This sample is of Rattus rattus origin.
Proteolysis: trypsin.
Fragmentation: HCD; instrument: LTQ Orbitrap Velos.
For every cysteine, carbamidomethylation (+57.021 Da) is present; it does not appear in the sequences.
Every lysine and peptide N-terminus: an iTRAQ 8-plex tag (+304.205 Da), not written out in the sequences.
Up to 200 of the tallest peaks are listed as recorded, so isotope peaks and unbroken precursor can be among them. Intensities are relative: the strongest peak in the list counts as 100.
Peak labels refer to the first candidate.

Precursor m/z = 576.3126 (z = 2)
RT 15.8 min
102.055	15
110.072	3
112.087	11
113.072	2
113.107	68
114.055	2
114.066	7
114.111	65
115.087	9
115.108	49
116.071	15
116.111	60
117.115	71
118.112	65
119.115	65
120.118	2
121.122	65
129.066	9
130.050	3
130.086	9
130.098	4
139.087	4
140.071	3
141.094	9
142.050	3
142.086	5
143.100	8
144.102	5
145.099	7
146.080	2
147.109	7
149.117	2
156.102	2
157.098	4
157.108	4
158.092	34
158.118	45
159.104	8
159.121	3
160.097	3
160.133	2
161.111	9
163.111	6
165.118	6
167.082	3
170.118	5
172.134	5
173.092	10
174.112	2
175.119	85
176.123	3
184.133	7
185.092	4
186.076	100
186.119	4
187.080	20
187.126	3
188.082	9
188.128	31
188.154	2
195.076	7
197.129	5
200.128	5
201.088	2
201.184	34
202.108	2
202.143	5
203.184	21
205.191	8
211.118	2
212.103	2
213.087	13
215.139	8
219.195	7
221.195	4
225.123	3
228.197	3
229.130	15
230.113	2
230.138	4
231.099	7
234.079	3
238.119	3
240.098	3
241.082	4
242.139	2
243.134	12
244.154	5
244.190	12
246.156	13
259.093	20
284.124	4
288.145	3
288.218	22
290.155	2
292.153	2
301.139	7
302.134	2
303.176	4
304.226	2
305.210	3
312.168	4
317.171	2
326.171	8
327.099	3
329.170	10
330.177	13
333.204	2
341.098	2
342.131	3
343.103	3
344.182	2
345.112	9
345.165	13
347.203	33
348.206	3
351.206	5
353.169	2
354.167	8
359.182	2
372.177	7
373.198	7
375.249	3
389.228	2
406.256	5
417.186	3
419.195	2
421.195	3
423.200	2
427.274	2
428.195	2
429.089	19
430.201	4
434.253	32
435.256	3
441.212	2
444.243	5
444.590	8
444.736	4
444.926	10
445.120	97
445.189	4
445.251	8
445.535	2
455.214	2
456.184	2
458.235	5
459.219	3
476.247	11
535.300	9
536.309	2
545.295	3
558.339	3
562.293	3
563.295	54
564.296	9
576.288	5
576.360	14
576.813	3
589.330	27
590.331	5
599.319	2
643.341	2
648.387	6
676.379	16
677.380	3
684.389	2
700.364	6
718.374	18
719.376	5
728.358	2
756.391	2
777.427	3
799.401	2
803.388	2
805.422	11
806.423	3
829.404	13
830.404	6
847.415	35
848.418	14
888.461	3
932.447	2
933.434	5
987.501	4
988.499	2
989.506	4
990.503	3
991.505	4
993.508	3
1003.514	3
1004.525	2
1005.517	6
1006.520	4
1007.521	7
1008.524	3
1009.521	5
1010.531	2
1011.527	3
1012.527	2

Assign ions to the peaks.
E immonium = 102.055, R-NH3 immonium = 112.087, reporter = 113.107, reporter = 114.111, reporter = 115.108, reporter = 116.111, reporter = 117.115, reporter = 118.112, reporter = 119.115, reporter = 120.118, reporter = 121.122, y1-H2O+ = 157.108, y1-NH3+ = 158.092, y1+ = 175.119, y1+ 13C = 176.123, y2-NH3+ = 229.130, y4-NH3++ = 230.113, y2+ = 246.156, ETA-H2O internal = 284.124, ETA internal = 302.134, cleaved tag = 305.210, IET-H2O internal = 326.171, y3-NH3+ = 330.177, IET internal = 344.182, y3+ = 347.203, y3+ 13C = 348.206, EIE-H2O internal = 354.167, EIE internal = 372.177, a1+ = 406.256, b1+ = 434.253, b1+ 13C = 435.256, y4-H2O+ = 458.235, y4-NH3+ = 459.219, y4+ = 476.247, a2+ = 535.300, a2+ 13C = 536.309, b2+ = 563.295, b2+ 13C = 564.296, y5+ = 589.330, y5+ 13C = 590.331, a3+ = 648.387, b3+ = 676.379, b3+ 13C = 677.380, y6-H2O+ = 700.364, y6+ = 718.374, y6+ 13C = 719.376, a4+ = 777.427, b4+ = 805.422, b4+ 13C = 806.423, b5-H2O+ = 888.461

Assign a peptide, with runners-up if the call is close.
EEIETAR
Posterior probability: 99%